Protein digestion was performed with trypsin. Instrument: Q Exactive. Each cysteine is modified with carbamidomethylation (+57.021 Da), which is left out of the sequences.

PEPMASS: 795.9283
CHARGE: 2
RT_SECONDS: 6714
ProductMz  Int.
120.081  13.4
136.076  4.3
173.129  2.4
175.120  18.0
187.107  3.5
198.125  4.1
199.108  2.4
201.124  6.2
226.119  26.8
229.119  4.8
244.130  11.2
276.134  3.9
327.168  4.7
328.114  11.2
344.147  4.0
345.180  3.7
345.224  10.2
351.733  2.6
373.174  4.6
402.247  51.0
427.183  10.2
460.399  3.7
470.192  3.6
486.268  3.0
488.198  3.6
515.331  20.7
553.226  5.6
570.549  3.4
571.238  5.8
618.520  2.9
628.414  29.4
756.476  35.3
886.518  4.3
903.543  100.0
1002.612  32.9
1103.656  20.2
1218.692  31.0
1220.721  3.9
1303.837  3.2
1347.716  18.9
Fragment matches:
immonium F	120.08
internal-TV-CO	173.13
y1	175.12
internal-SV	187.11
internal-TV	201.12
b3-H2O	226.12
internal-VE	229.12
b3	244.13
internal-FQ	276.13
internal-VED	344.15
a4	345.18
y3	345.22
b4	373.17
y4	402.25
b5-H2O	470.19
b5	488.20
y5	515.33
b6-H2O	571.24
y6	628.41
y7	756.48
y8-NH3	886.52
y8	903.54
y9	1002.61
y10	1103.66
y11	1218.69
y12	1347.72
Peptide call: GSVEDTVFQLLGGLR, probability 99%
Calculated mass: 1589.8413 Da | Intensity explained: 88% | Bonds covered: 11 of 14 | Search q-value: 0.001 | Neutral mass: 1589.842 Da | Residues whose order the peaks leave open: G1-V3, G13-L14